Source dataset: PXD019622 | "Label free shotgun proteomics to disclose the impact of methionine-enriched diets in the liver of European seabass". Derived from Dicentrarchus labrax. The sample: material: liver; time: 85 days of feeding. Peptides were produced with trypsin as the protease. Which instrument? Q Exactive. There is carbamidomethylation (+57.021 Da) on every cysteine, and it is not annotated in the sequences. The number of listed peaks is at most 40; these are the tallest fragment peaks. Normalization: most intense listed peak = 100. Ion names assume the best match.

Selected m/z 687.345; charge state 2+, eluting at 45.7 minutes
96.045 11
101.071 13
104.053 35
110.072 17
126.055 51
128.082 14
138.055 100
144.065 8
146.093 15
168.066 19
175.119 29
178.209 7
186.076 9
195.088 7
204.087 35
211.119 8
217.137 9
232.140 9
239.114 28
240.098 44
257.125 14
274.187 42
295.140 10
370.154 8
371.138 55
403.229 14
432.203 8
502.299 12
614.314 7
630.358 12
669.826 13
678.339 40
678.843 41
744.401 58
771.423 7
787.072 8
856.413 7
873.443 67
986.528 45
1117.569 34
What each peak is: y1 at 175.12, y2 at 274.19, y3 at 403.23, y4 at 502.30, y5 at 630.36, y6 at 744.40, y7 at 873.44, y8 at 986.53, y9 at 1117.57, b2 at 257.13, y7-NH3 at 856.41, y10-H2O(2+) at 614.31, b2-H2O at 239.11, b2-NH3 at 240.10, b3-H2O at 370.15, b3-NH3 at 371.14, a1 at 101.07, prec-H2O(2+) at 678.34, immonium M at 104.05, prec-H2O(2+) M+1 at 678.84
ID: QQMLENQVEVR
Confidence in the match: confident, 99%
Mods: none | Chemical formula: C56H96N18O20S | Theoretical neutral mass: 1372.6769 Da | Explained intensity: 62% | Cleavages seen: 9 of 10 | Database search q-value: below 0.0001 | Order not fixed by the main ion series: none